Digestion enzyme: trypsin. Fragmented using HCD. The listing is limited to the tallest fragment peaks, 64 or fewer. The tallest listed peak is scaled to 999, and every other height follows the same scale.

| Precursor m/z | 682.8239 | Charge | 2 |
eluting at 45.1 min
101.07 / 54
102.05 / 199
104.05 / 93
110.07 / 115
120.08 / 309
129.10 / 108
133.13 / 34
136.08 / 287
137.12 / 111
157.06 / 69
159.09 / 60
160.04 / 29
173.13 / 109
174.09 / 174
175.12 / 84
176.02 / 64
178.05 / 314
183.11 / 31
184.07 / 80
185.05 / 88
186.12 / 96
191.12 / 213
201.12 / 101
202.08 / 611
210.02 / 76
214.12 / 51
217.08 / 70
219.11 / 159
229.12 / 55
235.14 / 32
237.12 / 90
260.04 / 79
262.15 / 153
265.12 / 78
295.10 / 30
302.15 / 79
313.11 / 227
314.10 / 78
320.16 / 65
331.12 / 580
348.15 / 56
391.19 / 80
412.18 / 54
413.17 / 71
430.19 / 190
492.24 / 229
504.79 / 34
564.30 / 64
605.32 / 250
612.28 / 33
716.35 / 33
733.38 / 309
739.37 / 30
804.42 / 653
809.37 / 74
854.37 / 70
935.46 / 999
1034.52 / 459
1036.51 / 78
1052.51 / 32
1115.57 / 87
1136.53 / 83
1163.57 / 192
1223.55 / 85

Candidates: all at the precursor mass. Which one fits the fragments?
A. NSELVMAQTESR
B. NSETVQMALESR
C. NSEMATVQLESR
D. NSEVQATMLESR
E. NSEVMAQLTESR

E, namely NSEVMAQLTESR. Match counts for b and y ions: 8 for A, 7 for B, 7 for C, 9 for D and 13 for E.

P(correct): 99%
Explained peaks:
y1: 175.12
y2: 262.15
y3: 391.19
y4: 492.24
y5: 605.32
y6: 733.38
y7: 804.42
y8: 935.46
y9: 1034.52
y10: 1163.57
b2: 202.08
b3: 331.12
b4: 430.19
y6-NH3: 716.35
b2-H2O: 184.07
b2-NH3: 185.05
b3-H2O: 313.11
b3-NH3: 314.10
b4-H2O: 412.18
b4-NH3: 413.17
a2: 174.09
int EV-CO: 201.12
int SE: 217.08
int EV: 229.12
int VMA: 302.15
immonium Q: 101.07
immonium E: 102.05
immonium M: 104.05